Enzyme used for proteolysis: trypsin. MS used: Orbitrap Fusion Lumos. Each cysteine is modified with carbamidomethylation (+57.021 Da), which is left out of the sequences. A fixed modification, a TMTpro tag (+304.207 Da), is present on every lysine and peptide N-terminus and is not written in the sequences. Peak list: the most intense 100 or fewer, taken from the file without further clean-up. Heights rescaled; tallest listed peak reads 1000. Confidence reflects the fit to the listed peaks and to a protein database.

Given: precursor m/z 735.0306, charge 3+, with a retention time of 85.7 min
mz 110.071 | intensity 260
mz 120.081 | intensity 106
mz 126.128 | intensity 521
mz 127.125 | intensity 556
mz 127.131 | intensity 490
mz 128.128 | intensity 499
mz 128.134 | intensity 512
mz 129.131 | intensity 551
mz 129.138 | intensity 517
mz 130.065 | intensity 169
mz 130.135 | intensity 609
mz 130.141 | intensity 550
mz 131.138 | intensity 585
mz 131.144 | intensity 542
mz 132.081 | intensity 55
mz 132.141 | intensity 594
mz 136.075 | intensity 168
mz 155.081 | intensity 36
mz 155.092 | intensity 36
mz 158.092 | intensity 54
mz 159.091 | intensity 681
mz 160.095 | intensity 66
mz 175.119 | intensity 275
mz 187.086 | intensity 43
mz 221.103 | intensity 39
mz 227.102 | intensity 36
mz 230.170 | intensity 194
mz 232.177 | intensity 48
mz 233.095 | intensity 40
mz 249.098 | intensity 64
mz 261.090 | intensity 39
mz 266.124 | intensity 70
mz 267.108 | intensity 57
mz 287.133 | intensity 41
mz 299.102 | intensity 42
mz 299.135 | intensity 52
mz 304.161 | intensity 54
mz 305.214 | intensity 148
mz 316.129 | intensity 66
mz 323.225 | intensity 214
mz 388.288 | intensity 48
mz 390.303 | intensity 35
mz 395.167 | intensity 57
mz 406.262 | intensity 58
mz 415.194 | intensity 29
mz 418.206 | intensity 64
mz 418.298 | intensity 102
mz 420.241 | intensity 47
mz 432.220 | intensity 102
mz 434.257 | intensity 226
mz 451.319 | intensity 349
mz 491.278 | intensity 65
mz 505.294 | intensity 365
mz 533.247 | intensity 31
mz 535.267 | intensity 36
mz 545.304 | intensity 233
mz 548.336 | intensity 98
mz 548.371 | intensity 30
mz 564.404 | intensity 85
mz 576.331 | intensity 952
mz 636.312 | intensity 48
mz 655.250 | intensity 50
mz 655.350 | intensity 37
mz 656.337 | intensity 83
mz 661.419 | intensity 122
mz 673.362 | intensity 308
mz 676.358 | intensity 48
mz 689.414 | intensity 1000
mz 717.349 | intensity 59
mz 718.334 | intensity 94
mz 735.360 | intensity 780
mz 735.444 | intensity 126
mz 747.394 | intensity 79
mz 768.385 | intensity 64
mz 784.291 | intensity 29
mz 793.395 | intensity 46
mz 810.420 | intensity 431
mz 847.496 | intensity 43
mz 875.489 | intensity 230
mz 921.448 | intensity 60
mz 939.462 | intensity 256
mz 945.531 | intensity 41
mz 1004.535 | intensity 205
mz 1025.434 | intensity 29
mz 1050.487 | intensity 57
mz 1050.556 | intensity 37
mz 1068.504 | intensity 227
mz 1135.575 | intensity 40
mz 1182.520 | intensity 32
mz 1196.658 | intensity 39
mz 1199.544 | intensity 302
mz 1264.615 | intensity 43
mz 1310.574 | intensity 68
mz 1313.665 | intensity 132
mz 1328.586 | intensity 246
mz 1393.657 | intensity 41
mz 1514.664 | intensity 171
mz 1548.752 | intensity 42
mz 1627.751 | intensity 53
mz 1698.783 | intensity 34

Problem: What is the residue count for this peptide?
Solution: Peptide length = 15 residues.

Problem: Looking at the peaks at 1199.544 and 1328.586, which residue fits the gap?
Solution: Here the gap is 129.042, a match for glutamate (E) with its residue mass of 129.043.

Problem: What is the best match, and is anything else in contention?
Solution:
1. EAALWEMEEHQLQER (99%)

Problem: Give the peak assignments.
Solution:
175.119 → y1+
304.161 → y2+
432.220 → y3+
545.304 → y4+
673.362 → y5+
810.420 → y6+
939.462 → y7+
1068.504 → y8+
1199.544 → y9+
1328.586 → y10+
1514.664 → y11+
1627.751 → y12+
1698.783 → y13+
434.257 → b1+
505.294 → b2+
576.331 → b3+
689.414 → b4+
875.489 → b5+
1004.535 → b6+
1135.575 → b7+
1264.615 → b8+
1393.657 → b9+
158.092 → y1-NH3+
287.133 → y2-NH3+
415.194 → y3-NH3+
655.350 → y5-H2O+
656.337 → y5-NH3+
793.395 → y6-NH3+
921.448 → y7-H2O+
1050.487 → y8-H2O+
1182.520 → y9-NH3+
1310.574 → y10-H2O+
406.262 → a1+
548.336 → a3+
661.419 → a4+
847.496 → a5+
233.095 → internal EM-CO
249.098 → internal EH-H2O
261.090 → internal EM
266.124 → internal HQ
267.108 → internal EH
316.129 → internal WE
395.167 → internal EHQ
110.071 → imm. H
159.091 → imm. W
305.214 → cleaved tag
126.128 → tag reporter
127.125 → tag reporter
127.131 → tag reporter
128.128 → tag reporter
128.134 → tag reporter
129.131 → tag reporter
129.138 → tag reporter
130.135 → tag reporter
130.141 → tag reporter
131.138 → tag reporter
131.144 → tag reporter
132.141 → tag reporter
160.095 → imm. W 13C

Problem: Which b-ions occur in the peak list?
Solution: b1, b2, b3, b4, b5, b6, b7, b8 and b9.

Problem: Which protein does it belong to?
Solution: Serine/threonine-protein kinase 10 (Stk10, O55098), residues 739 to 753.

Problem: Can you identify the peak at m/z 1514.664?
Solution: m/z 1514.664 is due to y11+, that is, the last 11 residues (WEMEEHQLQER), charge 1+.

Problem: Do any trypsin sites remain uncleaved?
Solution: No missed cleavages.